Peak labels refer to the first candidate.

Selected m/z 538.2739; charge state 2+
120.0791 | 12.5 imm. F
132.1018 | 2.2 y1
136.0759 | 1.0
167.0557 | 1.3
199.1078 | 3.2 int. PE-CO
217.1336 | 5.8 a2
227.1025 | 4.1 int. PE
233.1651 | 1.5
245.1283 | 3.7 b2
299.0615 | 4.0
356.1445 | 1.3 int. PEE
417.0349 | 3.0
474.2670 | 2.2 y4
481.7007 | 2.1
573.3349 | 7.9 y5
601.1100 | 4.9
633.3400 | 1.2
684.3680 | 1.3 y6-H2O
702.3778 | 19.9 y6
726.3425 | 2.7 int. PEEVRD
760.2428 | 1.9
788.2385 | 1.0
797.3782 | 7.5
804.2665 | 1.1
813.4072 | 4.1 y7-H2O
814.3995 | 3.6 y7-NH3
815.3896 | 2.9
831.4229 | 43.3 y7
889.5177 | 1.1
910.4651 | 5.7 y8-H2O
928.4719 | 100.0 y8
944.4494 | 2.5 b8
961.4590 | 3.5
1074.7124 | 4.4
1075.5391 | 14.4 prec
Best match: FPEEVRDAL
ID confidence: firm, 99%
Other possibilities: none
Calculated mass: 1074.5346 Da
Error: -1.2 ppm
Matched intensity: 85%
Source protein: G-protein-signaling modulator 2 (GPSM2, P81274)
Protein positions: 170-178
Precursor neutral mass: 1074.533 Da
Order not shown by the fragments: R6-A8

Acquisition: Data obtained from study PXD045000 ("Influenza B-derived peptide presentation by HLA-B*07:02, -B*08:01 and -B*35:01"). Organism of origin: Homo sapiens. Conditions of this sample: strain: C1R.B*07:02; material: B-lymphoblastoid cells; genotype: transfected with HLA-B*07:02; treatment: uninfected; extract: HLA class I peptides immunopurified with W6/32 antibody; fraction: pool 8. Which protease was used? None; the peptides were measured undigested. Acquisition was done on Q Exactive.